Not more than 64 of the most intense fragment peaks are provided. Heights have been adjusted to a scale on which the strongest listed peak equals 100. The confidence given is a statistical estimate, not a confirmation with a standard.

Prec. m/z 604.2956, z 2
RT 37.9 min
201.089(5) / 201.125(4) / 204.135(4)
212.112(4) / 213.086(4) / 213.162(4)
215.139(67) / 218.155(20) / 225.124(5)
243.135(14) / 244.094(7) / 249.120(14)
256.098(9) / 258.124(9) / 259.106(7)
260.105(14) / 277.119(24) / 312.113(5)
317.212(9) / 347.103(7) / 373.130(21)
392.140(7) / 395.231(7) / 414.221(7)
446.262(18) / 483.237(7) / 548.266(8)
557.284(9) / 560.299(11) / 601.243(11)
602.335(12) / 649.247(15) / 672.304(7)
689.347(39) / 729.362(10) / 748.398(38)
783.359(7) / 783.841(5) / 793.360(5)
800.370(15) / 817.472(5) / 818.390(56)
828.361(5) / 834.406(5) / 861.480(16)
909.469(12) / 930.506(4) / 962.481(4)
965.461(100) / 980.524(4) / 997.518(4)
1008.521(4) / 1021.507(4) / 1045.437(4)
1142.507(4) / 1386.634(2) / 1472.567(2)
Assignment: EIFEDQEVAK
Reliability: near certain, 99%
Alternative assignments: nothing close
PTMs: none
Elemental formula: C53H82N12O20
Mass error: -0.2 ppm
Explained intensity: 50%
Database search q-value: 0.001
Observed mass: 1206.577 Da
Peak assignments:
201.089(5) [none] / 201.125(4) [y2-NH3+] / 204.135(4) [none]
212.112(4) [none] / 213.086(4) [none] / 213.162(4) [none]
215.139(67) [a2+] / 218.155(20) [none] / 225.124(5) [b2-H2O+]
243.135(14) [b2+] / 244.094(7) [int. DQ] / 249.120(14) [none]
256.098(9) [none] / 258.124(9) [none] / 259.106(7) [int. FE-H2O]
260.105(14) [none] / 277.119(24) [int. FE] / 312.113(5) [none]
317.212(9) [none] / 347.103(7) [none] / 373.130(21) [none]
392.140(7) [none] / 395.231(7) [none] / 414.221(7) [none]
446.262(18) [y4+] / 483.237(7) [y8++] / 548.266(8) [none]
557.284(9) [none] / 560.299(11) [none] / 601.243(11) [none]
602.335(12) [none] / 649.247(15) [none] / 672.304(7) [none]
689.347(39) [y6+] / 729.362(10) [none] / 748.398(38) [none]
783.359(7) [none] / 783.841(5) [none] / 793.360(5) [none]
800.370(15) [y7-H2O+] / 817.472(5) [none] / 818.390(56) [y7+]
828.361(5) [none] / 834.406(5) [none] / 861.480(16) [none]
909.469(12) [none] / 930.506(4) [none] / 962.481(4) [none]
965.461(100) [y8+] / 980.524(4) [none] / 997.518(4) [none]
1008.521(4) [none] / 1021.507(4) [none] / 1045.437(4) [none]
1142.507(4) [none] / 1386.634(2) [none] / 1472.567(2) [none]

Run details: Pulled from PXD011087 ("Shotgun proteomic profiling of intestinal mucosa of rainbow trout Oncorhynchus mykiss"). The sample material stems from Oncorhynchus mykiss. Recorded for this sample: material: posterior intestinal mucosa; treatment: Yersinia ruckeri biotype 1 (CSF007-82) bath exposure; time: 3 days post exposure; extract: FASP tryptic digest. Digestion enzyme: trypsin. Which instrument? TripleTOF 5600.